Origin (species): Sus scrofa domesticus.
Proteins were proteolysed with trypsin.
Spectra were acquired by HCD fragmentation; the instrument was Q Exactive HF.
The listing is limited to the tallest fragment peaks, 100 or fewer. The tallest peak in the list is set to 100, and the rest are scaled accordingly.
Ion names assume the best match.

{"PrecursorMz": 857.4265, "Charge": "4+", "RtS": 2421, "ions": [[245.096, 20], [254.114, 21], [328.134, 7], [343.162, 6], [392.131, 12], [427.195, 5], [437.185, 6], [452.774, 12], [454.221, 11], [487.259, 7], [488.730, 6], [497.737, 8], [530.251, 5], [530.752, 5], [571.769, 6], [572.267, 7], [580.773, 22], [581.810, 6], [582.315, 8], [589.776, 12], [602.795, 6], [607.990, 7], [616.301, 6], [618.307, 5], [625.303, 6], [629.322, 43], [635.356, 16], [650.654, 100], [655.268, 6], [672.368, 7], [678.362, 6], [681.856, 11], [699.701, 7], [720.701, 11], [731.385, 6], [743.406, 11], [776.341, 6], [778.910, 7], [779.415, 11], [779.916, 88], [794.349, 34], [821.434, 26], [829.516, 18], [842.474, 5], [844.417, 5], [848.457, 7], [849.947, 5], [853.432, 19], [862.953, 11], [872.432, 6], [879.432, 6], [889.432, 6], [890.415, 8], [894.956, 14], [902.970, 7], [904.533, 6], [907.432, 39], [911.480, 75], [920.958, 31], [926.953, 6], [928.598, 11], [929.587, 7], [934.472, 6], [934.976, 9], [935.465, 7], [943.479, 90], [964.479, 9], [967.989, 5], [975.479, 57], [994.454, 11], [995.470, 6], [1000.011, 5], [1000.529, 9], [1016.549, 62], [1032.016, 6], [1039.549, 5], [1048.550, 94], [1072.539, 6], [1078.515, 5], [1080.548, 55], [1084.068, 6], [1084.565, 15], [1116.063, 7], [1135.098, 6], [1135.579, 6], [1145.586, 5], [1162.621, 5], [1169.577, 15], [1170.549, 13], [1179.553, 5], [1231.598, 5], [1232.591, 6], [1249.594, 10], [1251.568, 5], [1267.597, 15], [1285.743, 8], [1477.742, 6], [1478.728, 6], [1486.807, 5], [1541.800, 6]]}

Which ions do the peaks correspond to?
635.356: y5
904.533: y7
452.774: y7²⁺
1162.621: y9
581.810: y9²⁺
681.856: y11²⁺
731.385: y12²⁺
779.916: y13²⁺
853.432: y14²⁺
926.953: y15²⁺
618.307: y15³⁺
975.479: y16²⁺
650.654: y16³⁺
1032.016: y17²⁺
1080.548: y18²⁺
720.701: y18³⁺
1116.063: y19²⁺
794.349: b6
907.432: b7
454.221: b7²⁺
994.454: b8
497.737: b8²⁺
1267.597: b11
1477.742: b13
1016.549: y8-NH3
1145.586: y9-NH3
1541.800: y13-NH3
821.434: y14-CH4SO²⁺
844.417: y14-H2O²⁺
894.956: y15-CH4SO²⁺
943.479: y16-CH4SO²⁺
1048.550: y18-CH4SO²⁺
1084.068: y19-CH4SO²⁺
427.195: b4-H2O
776.341: b6-H2O
889.432: b7-H2O
890.415: b7-NH3
488.730: b8-H2O²⁺
589.776: b10-H2O²⁺
1249.594: b11-H2O
625.303: b11-H2O²⁺
879.432: a7
245.096: internal-PM[Oxidation]
392.131: internal-PM[Oxidation]M[Oxidation]
437.185: internal-SYW
582.315: y9²⁺ iso1
1084.565: y19-CH4SO²⁺ iso1

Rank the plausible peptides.
NDKSYWLSTTAPLPM[Oxidation]M[Oxidation]PVAEEEIRPYISR [confident, 99%]

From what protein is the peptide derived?
Collagen type IV alpha 2 chain (COL4A2, A0A8D0V5T4), residues 1714 to 1742 (other genes whose proteins hold it: 2).

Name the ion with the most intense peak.
The ion y16³⁺ gives the peak at m/z 650.654; it corresponds to the last 16 residues (PMMPVAEEEIRPYISR), charge 3+.

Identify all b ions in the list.
b6, b7, b8, b11 and b13.